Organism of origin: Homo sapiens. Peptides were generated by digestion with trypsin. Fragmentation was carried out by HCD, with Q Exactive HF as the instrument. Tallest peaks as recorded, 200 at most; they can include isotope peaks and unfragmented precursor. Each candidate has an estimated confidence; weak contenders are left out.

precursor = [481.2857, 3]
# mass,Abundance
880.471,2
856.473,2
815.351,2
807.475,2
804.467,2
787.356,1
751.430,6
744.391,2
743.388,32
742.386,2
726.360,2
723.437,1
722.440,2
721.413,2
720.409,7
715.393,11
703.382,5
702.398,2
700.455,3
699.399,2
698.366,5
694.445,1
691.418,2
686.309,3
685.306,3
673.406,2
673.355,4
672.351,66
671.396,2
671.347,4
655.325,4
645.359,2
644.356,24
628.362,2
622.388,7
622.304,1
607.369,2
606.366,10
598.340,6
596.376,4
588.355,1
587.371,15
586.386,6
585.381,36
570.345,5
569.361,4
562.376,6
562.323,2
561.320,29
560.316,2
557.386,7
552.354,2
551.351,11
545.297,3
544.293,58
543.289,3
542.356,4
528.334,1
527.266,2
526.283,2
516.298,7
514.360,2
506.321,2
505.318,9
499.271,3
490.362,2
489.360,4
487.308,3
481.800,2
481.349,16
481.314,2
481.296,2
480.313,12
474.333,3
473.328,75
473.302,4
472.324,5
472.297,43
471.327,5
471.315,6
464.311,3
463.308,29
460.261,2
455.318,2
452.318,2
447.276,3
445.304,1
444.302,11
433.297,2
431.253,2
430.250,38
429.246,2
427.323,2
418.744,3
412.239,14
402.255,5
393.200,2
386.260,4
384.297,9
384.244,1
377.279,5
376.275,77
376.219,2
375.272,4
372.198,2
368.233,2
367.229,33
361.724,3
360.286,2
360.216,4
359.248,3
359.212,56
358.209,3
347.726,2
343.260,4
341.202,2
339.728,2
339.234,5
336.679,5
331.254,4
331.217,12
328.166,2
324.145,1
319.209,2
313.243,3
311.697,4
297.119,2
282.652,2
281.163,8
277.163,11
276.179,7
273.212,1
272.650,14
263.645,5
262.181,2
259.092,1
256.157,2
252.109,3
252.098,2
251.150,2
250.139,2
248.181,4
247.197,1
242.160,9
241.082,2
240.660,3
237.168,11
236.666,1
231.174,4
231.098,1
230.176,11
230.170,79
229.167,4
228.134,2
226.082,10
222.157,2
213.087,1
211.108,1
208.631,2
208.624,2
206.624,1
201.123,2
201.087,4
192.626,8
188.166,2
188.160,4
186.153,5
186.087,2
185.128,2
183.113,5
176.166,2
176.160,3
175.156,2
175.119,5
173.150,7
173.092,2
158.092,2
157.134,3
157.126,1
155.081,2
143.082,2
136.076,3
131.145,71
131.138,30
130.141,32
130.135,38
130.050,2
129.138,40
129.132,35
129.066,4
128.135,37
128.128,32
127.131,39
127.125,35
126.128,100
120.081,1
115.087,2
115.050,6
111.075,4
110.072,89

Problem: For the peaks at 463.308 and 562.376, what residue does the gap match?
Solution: Here the gap is 99.068, a match for valine (V) with its residue mass of 99.068.

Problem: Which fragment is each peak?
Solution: y1 at 376.275, y2 at 463.308, y3 at 562.376, y4 at 691.418, y8+++ at 359.212, b1 at 367.229, b2++ at 240.660, b3 at 551.351, b3++ at 276.179, b4 at 622.388, b4++ at 311.697, b5 at 751.430, b5++ at 376.219, b6 at 880.471, y1-NH3 at 359.248, y4-H2O at 673.406, a1 at 339.234, a2 at 452.318, a5 at 723.437, immonium H at 110.072, tag ion at 230.170, tag reporter at 126.128, tag reporter at 127.125, tag reporter at 127.131, tag reporter at 128.128, tag reporter at 128.135, tag reporter at 129.132, tag reporter at 129.138, tag reporter at 130.135, tag reporter at 130.141, tag reporter at 131.138, tag reporter at 131.145, immonium H M+1 at 111.075, tag ion M+1 at 231.174, b1 M+1 at 368.233, y1 M+1 at 377.279, y2 M+1 at 464.311, b3 M+1 at 552.354

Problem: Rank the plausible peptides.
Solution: [TMT6plex]-HIAAEEVSK[TMT6plex]
Chance of being right: 98%
Another precursor seems to contribute: [TMT6plex]-EILHNTEK[TMT6plex] (3+, m/z 481.29): b2 at 472.297, y2 at 505.318, b3 at 585.381, y3 at 606.366, y4 at 720.409, b4 at 722.440